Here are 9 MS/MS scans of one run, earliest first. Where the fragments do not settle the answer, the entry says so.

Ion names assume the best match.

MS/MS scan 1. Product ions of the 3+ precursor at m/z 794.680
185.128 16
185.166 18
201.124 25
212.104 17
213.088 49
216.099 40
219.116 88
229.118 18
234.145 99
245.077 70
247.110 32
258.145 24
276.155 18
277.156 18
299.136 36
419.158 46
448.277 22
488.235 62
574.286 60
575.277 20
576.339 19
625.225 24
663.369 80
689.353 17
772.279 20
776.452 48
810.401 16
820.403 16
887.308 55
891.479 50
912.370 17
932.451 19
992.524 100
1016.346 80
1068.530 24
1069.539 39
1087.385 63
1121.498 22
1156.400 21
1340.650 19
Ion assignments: y2 +SK (234.145) | y4 +TI (448.277) | y5 +Q (576.339) | y6 +S (663.369) | y7 +L (776.452) | y8 +D (891.479) | y9 +T (992.524) | b7 (772.279) | b8 +D (887.308) | b9 +E (1016.346) | b10 +A (1087.385) | b6-H2O (625.225) | b11-H2O (1156.400) | int LS (201.124) | int SQ (216.099) | int DL (229.118) | int ED (245.077)
Proposed peptide: DSHSSEEDEASSQTDLSQTISK isolated at M+1 [probable, 90%]
Modified residues: none | Organism: Homo sapiens | Order not shown by the fragments: D1-E7, S11-Q13, T19-I20, S21-K22

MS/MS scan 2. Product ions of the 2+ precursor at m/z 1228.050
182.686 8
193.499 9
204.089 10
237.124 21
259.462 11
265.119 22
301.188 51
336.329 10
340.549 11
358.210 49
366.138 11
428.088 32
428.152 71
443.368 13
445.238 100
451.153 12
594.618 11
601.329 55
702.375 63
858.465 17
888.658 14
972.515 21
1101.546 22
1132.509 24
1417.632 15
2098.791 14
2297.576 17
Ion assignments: y3 +PGK (301.188) | y4 +G (358.210) | y5 +S (445.238) | y7 +GV (601.329) | y8 +T (702.375) | y10 +GV (858.465) | y11 +N (972.515) | y12 +E (1101.546) | b2 +TY (265.119) | a2 (237.124)
Proposed peptide: TYASTEQEQDAEENGVTGVSGPGK isolated at M+1 [probable, 90%]
Modified residues: none | Organism: Homo sapiens | Order not shown by the fragments: T1-Y2, A3-E12, G15-V16, G18-V19, P22-K24

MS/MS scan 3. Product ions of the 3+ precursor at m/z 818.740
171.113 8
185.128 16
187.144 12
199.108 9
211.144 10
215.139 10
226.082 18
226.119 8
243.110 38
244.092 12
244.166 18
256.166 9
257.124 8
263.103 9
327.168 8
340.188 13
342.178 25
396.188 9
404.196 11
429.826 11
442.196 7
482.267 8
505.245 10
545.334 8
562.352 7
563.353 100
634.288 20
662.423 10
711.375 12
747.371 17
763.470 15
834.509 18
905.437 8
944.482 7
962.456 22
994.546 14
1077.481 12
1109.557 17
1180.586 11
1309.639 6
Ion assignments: y2 +PK (244.166) | y3 +C(cam) (404.196) | y4 +T (505.245) | y5 +E (634.288) | y6 +I (747.371) | y8 +SA (905.437) | y9 +G (962.456) | y10 +D (1077.481) | b2 +LA (185.128) | b3 +A (256.166) | b8 (711.375) | int AQG (257.124) | int PTQ (327.168) | int PLE (340.188) | int AAAQ (342.178) | int PTQD (442.196)
Proposed peptide: LAAAQGQAPLEPTQDGSAIETC(cam)PK isolated at M+1 [probable, 90%]
Modified residues: carbamidomethylation on C22 | Organism: Homo sapiens | Order not shown by the fragments: L1-A2, A4-A8, P9-Q14, S17-A18, P23-K24

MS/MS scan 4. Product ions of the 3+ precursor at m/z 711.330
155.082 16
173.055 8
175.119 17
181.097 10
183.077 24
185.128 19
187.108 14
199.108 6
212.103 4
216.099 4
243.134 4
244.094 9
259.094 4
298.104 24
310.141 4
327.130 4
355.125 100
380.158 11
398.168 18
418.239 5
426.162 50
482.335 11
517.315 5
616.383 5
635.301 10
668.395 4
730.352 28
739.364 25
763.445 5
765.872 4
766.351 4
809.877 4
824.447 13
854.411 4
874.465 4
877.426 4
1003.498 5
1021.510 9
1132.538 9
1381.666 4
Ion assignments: y1 +R (175.119) | y3 +KD (418.239) | y4 +V (517.315) | y5 +V (616.383) | y7 +EE (874.465) | y8 +E (1003.498) | y9 +E (1132.538) | y12++ +PTE (730.352) | y13++ +A (765.872) | b2-NH3 (183.077) | b3-NH3 (298.104) | b4-NH3 (355.125) | b5-NH3 (426.162) | int DG (173.055) | int PT-H2O (181.097) | int PT (199.108) | int ADG (244.094) | int EE (259.094)
Proposed peptide: QADGAASAPTEEEEEVVKDR isolated at M+1 [probable, 85%]
Modified residues: none | Organism: Homo sapiens | Order not shown by the fragments: Q1-S7, P9-E11, K18-D19

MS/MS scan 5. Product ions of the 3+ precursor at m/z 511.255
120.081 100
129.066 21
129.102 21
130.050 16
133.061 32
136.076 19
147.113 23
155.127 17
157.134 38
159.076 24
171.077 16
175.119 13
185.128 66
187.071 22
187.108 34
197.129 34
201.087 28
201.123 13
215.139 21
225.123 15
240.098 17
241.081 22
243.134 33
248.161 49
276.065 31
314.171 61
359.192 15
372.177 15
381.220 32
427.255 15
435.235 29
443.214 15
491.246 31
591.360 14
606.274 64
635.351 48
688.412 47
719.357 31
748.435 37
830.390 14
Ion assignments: y1 +K (147.113) | y2 +T (248.161) | y4 +NE (491.246) | y5 +D (606.274) | y6 +L (719.357) | b2 +IA (185.128) | b3 +Q(deam) (314.171) | b4 +L (427.255) | y1-H2O (129.102) | y3-H2O (359.192) | y7-NH3 (830.390) | a2 (157.134) | int Q(deam)LE (372.177) | int AQ(deam)LE (443.214)
Proposed peptide: IAQ(deam)LEEQLDNETK [secure, 99%]
Modified residues: deamidation on Q3 | Organism: Homo sapiens | Order not shown by the fragments: I1-A2, E5-Q7, N10-E11

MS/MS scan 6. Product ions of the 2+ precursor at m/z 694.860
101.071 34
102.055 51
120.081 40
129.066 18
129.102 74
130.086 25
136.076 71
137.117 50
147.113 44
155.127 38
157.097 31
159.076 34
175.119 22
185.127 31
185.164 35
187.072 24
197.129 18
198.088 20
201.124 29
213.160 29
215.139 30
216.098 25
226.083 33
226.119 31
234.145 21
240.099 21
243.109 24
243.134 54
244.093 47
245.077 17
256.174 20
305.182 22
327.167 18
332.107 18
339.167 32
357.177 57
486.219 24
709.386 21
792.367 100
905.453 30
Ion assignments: y1 +K (147.113) | y2 +S (234.145) | y3 +A (305.182) | b2 +QN(deam) (244.093) | b3 +L (357.177) | y1-H2O (129.102) | y1-NH3 (130.086) | b2-H2O (226.083) | b3-H2O (339.167) | a1 (101.071) | a2 (216.098)
Proposed peptide: QN(deam)LQIC(cam)VQVASK [favoured, 80%]; alternatively Q(deam)NLQIC(cam)VQVASK [outside chance, 10%]

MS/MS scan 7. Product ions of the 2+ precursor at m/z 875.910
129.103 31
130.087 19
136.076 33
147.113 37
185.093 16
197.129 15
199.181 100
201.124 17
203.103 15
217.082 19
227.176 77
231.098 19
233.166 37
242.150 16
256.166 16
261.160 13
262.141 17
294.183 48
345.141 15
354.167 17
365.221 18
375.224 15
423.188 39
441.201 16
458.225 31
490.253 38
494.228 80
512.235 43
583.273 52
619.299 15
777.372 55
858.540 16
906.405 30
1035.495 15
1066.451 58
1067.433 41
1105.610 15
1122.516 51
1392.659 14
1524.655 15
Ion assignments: y1 +K (147.113) | y2 +D (262.141) | y3 +L (375.224) | y4 +D (490.253) | y5 +E (619.299) | y7 +GT (777.372) | y8 +E (906.405) | y9 +C(cam) (1066.451) | y13 (1524.655) | b2 +IL (227.176) | y1-H2O (129.103) | y1-NH3 (130.087) | a2 (199.181)
Proposed peptide: ILTEN(deam)LC(cam)EGTEDLDK [probable, 90%]; alternatively ILTENLC(cam)EGTEDLDK isolated at M+1 [outside chance, 10%]
Modified residues: deamidation on N5 and carbamidomethylation on C7 | Organism: Homo sapiens | Order not shown by the fragments: T3-L6, G9-T10

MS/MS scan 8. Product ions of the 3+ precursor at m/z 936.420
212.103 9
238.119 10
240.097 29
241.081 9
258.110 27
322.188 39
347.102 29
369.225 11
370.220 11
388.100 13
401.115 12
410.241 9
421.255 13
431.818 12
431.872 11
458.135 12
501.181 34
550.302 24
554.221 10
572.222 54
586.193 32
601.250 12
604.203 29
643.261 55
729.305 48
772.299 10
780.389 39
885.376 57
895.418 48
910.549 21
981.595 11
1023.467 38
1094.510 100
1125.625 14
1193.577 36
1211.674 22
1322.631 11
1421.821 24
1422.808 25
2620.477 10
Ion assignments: y2 +FR (322.188) | y3 +V (421.255) | y4 +E (550.302) | y6 +TE (780.389) | y7 +D (895.418) | y8 +Q (1023.467) | y9 +A (1094.510) | y10 +V (1193.577) | b2 +QE (258.110) | b5 +C(cam)GE (604.203) | b7 +PA (772.299) | b8 +L (885.376) | b2-H2O (240.097) | b2-NH3 (241.081) | b3-NH3 (401.115) | b4-NH3 (458.135) | b5-H2O (586.193) | int EC(cam)G (347.102) | int PSASEE (601.250)
Proposed peptide: QEC(cam)GEPALPSASEEQVAQDTEEVFR isolated at M+1 [probable, 85%]; alternatively QEC(cam)GEPALPSASEEQ(deam)VAQDTEEVFR [outside chance, 5%]
Modified residues: carbamidomethylation on C3 | Organism: Homo sapiens | Order not shown by the fragments: Q1-E2, C3-E5, P6-A7, P9-Q15, T20-E21, F24-R25

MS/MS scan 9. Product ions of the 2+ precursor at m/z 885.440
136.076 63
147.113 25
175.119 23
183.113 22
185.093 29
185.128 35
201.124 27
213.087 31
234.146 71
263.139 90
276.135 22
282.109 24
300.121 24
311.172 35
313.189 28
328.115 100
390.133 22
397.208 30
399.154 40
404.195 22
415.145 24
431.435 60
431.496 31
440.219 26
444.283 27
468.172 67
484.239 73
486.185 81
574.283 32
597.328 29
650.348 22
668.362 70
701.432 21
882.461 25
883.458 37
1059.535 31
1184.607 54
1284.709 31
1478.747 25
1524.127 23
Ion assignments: y1 +K (147.113) | y2 +S (234.146) | y3 +Y (397.208) | y4 +S (484.239) | y5 +L (597.328) | y6 +A (668.362) | b2 +SP (185.093) | b3 +D (300.121) | b4 +D (415.145) | b5 +A (486.185) | y6-H2O (650.348) | b3-H2O (282.109) | b5-H2O (468.172) | int LS-H2O (183.113) | int IA (185.128) | int LS (201.124) | int PD (213.087) | int FQ (276.135) | int QIA (313.189) | int PDD (328.115) | int PDDA (399.154) | int FQQ (404.195) | imm(Y) (136.076)
Proposed peptide: SPDDAVFQQIALSYSK isolated at M+1 [favoured, 65%]; alternatively SPDDAVFQ(deam)QIALSYSK [outside chance, 15%]; alternatively SPDDAVFQQ(deam)IALSYSK [outside chance, 10%]
Organism: Homo sapiens

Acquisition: Organism: Homo sapiens. Sample details: material: eutopic endometrial stromal cells; clinical group: control (no endometriosis); method: SILAC spike-in standard, Q Exactive LC-MS/MS. The enzyme used for digestion was trypsin. Fragmentation mode: HCD.